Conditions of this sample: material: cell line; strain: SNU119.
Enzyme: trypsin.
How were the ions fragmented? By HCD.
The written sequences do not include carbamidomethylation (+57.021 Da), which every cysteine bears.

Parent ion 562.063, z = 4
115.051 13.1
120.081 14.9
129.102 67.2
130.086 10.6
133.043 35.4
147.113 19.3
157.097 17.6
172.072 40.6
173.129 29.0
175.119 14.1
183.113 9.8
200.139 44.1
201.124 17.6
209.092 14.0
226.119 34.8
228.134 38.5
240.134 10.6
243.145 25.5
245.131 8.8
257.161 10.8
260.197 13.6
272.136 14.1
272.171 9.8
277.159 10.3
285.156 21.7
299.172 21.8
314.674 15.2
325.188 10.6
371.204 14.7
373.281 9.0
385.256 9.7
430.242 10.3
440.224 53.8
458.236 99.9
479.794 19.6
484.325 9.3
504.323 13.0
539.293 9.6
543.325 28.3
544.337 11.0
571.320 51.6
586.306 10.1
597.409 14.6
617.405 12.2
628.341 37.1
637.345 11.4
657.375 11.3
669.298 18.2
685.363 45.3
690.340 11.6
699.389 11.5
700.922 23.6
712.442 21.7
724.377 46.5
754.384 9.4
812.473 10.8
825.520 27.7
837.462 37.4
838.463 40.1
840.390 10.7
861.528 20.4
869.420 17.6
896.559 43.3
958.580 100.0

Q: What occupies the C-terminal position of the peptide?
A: Lysine, K.

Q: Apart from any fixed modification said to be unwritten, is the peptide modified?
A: No, none.

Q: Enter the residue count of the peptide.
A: Residues: 20.

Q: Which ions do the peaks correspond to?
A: y1 +K (147.113) | y2 +L (260.197) | y3 +L (373.281) | y4 +M (504.323) | y5 +L (617.405) | y7 +PF (861.528) | y8 +P (958.580) | y8^2 (479.794) | y12^2 (700.922) | b2 +RD (272.136) | b3 +V (371.204) | b4 +S (458.236) | b5 +L (571.320) | b6 +G (628.341) | b6^2 (314.674) | b7 +G (685.363) | y1-18 (129.102) | y1-17 (130.086) | b4-18 (440.224) | b5-18^2 (277.159) | a4 (430.242) | a5 (543.325) | internal-LGG (228.134) | internal-PPFLM (586.306) | internal-PPFLML (699.389) | Imm-F (120.081) | Imm-C(cam) (133.043)

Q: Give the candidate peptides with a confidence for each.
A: RDVSLGGCSLNKPPFLMLLK (confidence 99%)